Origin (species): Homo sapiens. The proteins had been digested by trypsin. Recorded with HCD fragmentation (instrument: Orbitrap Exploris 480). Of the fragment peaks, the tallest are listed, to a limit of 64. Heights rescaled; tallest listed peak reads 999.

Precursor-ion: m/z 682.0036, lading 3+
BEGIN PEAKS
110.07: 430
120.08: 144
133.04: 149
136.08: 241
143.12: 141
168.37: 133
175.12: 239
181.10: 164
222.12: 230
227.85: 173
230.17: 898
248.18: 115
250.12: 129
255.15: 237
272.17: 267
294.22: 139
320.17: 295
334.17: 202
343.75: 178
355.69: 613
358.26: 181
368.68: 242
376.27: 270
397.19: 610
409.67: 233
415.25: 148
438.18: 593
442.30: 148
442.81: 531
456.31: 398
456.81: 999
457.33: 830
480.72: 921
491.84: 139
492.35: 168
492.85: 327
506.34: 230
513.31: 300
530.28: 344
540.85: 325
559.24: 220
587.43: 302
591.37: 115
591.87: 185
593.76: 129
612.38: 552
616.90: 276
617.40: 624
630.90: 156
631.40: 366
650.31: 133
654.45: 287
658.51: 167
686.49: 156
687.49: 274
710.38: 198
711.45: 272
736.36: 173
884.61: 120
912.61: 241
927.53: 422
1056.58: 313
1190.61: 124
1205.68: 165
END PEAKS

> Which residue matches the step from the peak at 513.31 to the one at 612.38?
Gap of 99.07 observed, consistent with residue mass 99.07 for valine (V).

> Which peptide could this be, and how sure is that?
* (tmt)-GQDHC(triox)GIESEVVAGIPR (prob. 90%)

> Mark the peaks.
230.17 intact tag; 438.18 b(6)++; 612.38 y(6); 110.07 immonium H; 927.53 y(9); 530.28 b(3); 1056.58 y(10); 513.31 y(5); 711.45 y(7); 272.17 y(2); 175.12 y(1); 255.15 y(2)-NH3; 409.67 b(5)++; 559.24 b(8)++; 334.17 b(4)++; 415.25 b(2); 650.31 b(4)-NH3; 593.76 b(9)-H2O++

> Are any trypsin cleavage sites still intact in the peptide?
Zero missed sites.

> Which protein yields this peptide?
Cathepsin B (CTSB, P07858), residues 315 to 331.